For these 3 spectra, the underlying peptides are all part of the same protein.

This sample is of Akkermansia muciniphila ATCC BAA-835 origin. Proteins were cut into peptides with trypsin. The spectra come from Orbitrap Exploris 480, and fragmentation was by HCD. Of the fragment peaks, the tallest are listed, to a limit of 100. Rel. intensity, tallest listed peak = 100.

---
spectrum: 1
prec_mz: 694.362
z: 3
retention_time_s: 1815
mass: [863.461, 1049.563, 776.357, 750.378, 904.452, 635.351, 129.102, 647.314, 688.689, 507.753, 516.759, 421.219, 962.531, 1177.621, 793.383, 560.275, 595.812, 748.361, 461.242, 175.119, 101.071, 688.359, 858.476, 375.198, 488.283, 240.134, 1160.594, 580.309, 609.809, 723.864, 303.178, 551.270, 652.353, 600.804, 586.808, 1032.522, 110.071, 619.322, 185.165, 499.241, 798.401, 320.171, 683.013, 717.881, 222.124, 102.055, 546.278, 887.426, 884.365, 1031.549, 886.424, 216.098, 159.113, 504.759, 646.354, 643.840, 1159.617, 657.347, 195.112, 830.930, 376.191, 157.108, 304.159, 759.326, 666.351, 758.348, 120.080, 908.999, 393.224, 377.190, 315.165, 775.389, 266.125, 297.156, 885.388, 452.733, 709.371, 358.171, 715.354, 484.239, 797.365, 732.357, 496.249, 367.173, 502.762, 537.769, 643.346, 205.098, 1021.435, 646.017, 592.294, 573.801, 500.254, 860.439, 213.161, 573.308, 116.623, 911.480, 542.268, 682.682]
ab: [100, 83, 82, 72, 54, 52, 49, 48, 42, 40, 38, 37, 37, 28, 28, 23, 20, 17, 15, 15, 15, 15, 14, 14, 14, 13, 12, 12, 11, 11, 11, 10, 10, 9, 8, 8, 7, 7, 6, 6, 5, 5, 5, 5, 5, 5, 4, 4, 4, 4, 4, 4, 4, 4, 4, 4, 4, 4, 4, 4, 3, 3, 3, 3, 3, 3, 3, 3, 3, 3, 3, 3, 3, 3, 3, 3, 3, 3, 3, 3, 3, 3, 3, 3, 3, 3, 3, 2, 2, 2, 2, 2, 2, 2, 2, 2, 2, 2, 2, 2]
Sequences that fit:
- RYTPEEKQSVLDFIAER (very high, 99%)
Interpreted peaks:
* 101.071 = imm. Q
* 102.055 = imm. E
* 120.080 = imm. F
* 157.108 = y1-H2O
* 175.119 = y1
* 185.165 = internal-VL-CO
* 213.161 = internal-VL
* 216.098 = internal-QS
* 297.156 = internal-QSV-H2O
* 304.159 = y2
* 315.165 = internal-QSV
* 320.171 = b2
* 358.171 = y3-NH3
* 375.198 = y3
* 393.224 = a3
* 421.219 = b3
* 452.733 = b7^2
* 461.242 = internal-FIAE
* 484.239 = internal-PEEK
* 488.283 = y4
* 507.753 = b8-H2O^2
* 516.759 = b8^2
* 551.270 = b9-H2O^2
* 560.275 = b9^2
* 580.309 = y10-H2O^2
* 600.804 = b10-H2O^2
* 609.809 = b10^2
* 619.322 = a5
* 635.351 = y5
* 647.314 = b5
* 657.347 = b11-H2O^2
* 666.351 = b11^2
* 688.359 = precursor-H2O^3
* 688.689 = precursor-NH3^3
* 709.371 = y12-NH3^2
* 715.354 = b12-NH3^2
* 717.881 = y12^2
* 723.864 = b12^2
* 748.361 = a6
* 750.378 = y6
* 758.348 = b6-H2O
* 759.326 = b6-NH3
* 776.357 = b6
* 830.930 = y14^2
* 863.461 = y7
* 887.426 = b7-NH3
* 904.452 = b7
* 962.531 = y8
* 1031.549 = y9-H2O
* 1049.563 = y9
* 1159.617 = y10-H2O
* 1160.594 = y10-NH3
* 1177.621 = y10

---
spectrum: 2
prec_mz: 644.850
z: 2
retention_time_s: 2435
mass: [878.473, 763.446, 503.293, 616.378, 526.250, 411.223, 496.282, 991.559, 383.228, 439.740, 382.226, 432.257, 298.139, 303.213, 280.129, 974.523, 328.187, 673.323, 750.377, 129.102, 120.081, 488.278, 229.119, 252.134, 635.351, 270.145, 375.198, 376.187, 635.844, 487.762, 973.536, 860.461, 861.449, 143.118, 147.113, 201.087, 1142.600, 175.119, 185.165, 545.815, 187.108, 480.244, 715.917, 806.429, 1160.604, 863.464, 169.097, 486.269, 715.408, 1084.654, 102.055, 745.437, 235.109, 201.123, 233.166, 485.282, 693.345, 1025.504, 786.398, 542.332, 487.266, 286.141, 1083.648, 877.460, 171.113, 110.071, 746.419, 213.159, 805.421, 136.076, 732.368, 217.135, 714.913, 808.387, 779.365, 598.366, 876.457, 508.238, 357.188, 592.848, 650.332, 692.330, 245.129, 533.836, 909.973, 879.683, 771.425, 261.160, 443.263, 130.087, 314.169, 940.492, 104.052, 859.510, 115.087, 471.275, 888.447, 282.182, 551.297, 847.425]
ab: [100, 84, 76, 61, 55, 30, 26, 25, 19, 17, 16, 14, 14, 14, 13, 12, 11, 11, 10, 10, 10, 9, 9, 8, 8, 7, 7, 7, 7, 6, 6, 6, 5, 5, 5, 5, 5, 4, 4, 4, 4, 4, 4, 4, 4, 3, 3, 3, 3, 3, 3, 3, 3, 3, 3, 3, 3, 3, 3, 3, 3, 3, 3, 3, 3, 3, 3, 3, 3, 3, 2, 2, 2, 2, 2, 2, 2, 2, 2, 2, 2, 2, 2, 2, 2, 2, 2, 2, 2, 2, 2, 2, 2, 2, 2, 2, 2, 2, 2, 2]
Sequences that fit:
- (-17.03)-QSVLDFIAERK (very high, 99%)
Interpreted peaks:
* 102.055 = imm. E
* 120.081 = imm. F
* 129.102 = y1-H2O
* 130.087 = y1-NH3
* 147.113 = y1
* 169.097 = internal-SV-H2O
* 185.165 = internal-VL-CO
* 187.108 = internal-SV
* 201.087 = internal-AE
* 201.123 = internal-LD-CO
* 213.159 = internal-VL
* 229.119 = internal-LD
* 233.166 = internal-FI-CO
* 261.160 = internal-FI
* 270.145 = a3
* 280.129 = b3-H2O
* 298.139 = b3
* 303.213 = y2
* 314.169 = internal-IAE
* 328.187 = internal-VLD
* 357.188 = internal-AER
* 376.187 = internal-LDF
* 382.226 = y6^2
* 383.228 = a4
* 411.223 = b4
* 432.257 = y3
* 439.740 = y7^2
* 485.282 = y4-H2O
* 486.269 = y4-NH3
* 496.282 = y8^2
* 503.293 = y4
* 508.238 = b5-H2O
* 526.250 = b5
* 545.815 = y9^2
* 598.366 = y5-H2O
* 616.378 = y5
* 635.844 = precursor-H2O^2
* 673.323 = b6
* 745.437 = y6-H2O
* 746.419 = y6-NH3
* 763.446 = y6
* 786.398 = b7
* 860.461 = y7-H2O
* 861.449 = y7-NH3
* 878.473 = y7
* 974.523 = y8-NH3
* 991.559 = y8

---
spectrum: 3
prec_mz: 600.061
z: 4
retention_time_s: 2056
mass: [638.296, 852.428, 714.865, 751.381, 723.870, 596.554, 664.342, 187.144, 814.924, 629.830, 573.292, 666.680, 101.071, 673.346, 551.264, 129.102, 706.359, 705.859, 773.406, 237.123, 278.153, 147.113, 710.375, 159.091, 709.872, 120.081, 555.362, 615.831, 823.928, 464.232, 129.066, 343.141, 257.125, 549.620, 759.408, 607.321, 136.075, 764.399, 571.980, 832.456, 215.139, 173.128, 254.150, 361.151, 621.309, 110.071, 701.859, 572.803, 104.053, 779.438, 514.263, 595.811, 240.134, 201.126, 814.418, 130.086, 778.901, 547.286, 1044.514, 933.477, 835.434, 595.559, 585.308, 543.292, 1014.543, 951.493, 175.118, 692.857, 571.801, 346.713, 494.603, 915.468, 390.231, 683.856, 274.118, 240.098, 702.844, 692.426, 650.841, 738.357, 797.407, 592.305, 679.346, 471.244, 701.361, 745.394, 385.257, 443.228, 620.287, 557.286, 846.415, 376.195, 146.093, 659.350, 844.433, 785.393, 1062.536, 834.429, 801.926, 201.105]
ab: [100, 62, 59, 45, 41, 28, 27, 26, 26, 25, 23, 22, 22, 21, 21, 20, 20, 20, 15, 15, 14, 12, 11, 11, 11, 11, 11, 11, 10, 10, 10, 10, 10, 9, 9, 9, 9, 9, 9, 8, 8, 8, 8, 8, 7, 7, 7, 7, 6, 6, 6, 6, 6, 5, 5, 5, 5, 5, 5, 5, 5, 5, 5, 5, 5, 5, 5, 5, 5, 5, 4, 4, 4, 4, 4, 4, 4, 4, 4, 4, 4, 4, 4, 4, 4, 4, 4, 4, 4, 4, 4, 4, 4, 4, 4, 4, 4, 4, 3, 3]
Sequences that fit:
- GAQKEAAERFGISTVTISSWMK (very high, 99%)
Interpreted peaks:
* 101.071 = a2
* 104.053 = imm. M
* 120.081 = imm. F
* 129.066 = b2
* 129.102 = y1-H2O
* 130.086 = y1-NH3
* 147.113 = y1
* 159.091 = imm. W
* 187.144 = internal-TI-CO
* 215.139 = internal-TI
* 240.098 = b3-NH3
* 257.125 = b3
* 274.118 = internal-SW
* 278.153 = y2
* 343.141 = internal-SSW-H2O
* 361.151 = internal-SSW
* 376.195 = y6^2
* 464.232 = y3
* 471.244 = b9^2
* 514.263 = b5
* 549.620 = b16^3
* 551.264 = y4
* 573.292 = b11^2
* 595.559 = precursor-H2O^4
* 595.811 = precursor-NH3^4
* 620.287 = y5-H2O
* 629.830 = b12^2
* 638.296 = y5
* 664.342 = b13-H2O^2
* 673.346 = b13^2
* 714.865 = b14-H2O^2
* 723.870 = b14^2
* 751.381 = y6
* 764.399 = b15-H2O^2
* 773.406 = b15^2
* 814.924 = b16-H2O^2
* 823.928 = b16^2
* 852.428 = y7
* 915.468 = b18-NH3^2
* 933.477 = y8-H2O
* 951.493 = y8
* 1062.536 = y19-NH3^2

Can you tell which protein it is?
Transposase IS3/IS911 family protein (Amuc_0127, B2ULS7).

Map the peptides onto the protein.
RYTPEEKQSVLDFIAER (12-28), QSVLDFIAERK (19-29), GAQKEAAERFGISTVTISSWMK (35-56).

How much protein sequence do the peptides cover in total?
Coverage 32% (40/126 residues).